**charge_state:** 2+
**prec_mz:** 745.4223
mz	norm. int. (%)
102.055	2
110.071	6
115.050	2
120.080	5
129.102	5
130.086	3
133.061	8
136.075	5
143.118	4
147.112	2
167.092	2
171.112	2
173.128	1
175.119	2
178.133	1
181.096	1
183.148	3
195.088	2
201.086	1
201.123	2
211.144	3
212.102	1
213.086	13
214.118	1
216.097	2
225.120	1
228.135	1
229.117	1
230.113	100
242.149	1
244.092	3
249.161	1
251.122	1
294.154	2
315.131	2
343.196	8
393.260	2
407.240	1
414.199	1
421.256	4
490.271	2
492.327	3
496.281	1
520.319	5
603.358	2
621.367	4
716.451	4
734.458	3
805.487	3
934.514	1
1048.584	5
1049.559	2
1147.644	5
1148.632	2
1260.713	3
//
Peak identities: 133.061 = y1 +N, 230.113 = y2 +P, 343.196 = y3 +L, 421.256 = b4, 520.319 = b5 +V, 621.367 = b6 +T, 734.458 = b7 +I, 805.487 = b8 +A, 496.281 = b10^2+ +EG, 1048.584 = b11 +G, 1147.644 = b12 +V, 1260.713 = b13 +L, 115.050 = y1-H2O, 212.102 = y2-H2O, 213.086 = y2-NH3, 603.358 = b6-H2O, 716.451 = b7-H2O, 393.260 = a4, 492.327 = a5, 143.118 = internal-LG-CO, 167.092 = internal-GH-CO, 171.112 = internal-LG, 173.128 = internal-VT-CO, 183.148 = internal-LP-CO, 195.088 = internal-GH, 201.086 = internal-AE, 201.123 = internal-VT, 211.144 = internal-LP, 214.118 = internal-GGV, 244.092 = internal-EGG, 294.154 = internal-GHV, 315.131 = internal-AEGG, 407.240 = internal-LGHV, 102.055 = E immonium, 110.071 = H immonium
What it could be: {"LLGHVTIAEGGVLPN": 0.99}
Formula: C67H112N18O20
Calculated mass: 1488.8300 Da
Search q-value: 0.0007
Protein match: Histone H2A (DASC09_032250, A0AAV5QVS3)
Position in protein: 97-111
Observed mass: 1488.830 Da
Cleavage: one end was not made by the enzyme

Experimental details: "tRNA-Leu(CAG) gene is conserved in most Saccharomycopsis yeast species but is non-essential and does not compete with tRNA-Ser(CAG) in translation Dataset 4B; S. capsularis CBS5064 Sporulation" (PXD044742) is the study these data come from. The sample derives from Saccharomycopsis capsularis. The study asks whether the conserved tRNA-Leu(CAG) gene of Saccharomycopsis yeasts causes CUG codons to be read as leucine as well as serine, particularly in meiosis and sporulation genes. This dataset holds shotgun proteomics of sporulating Saccharomycopsis capsularis strain CBS 5064 cultures, searched for CUG-site amino acid identity. Cells scraped from sporulation plates; PreOmics iST lysis, reduction, alkylation, LysC/trypsin digestion, with or without iST fractionation; C18 nanoLC (60 or 180 min) on Q Exactive, data-dependent top-12 HCD. Sample conditions: strain: CBS 5064; material: cells; treatment: sporulation conditions; medium: YM agar; time: 24 days at 25 °C. Enzymatic digestion was performed using trypsin. Which instrument? Q Exactive. Where isotope peaks gave a fragment's charge, it was converted to its singly charged m/z.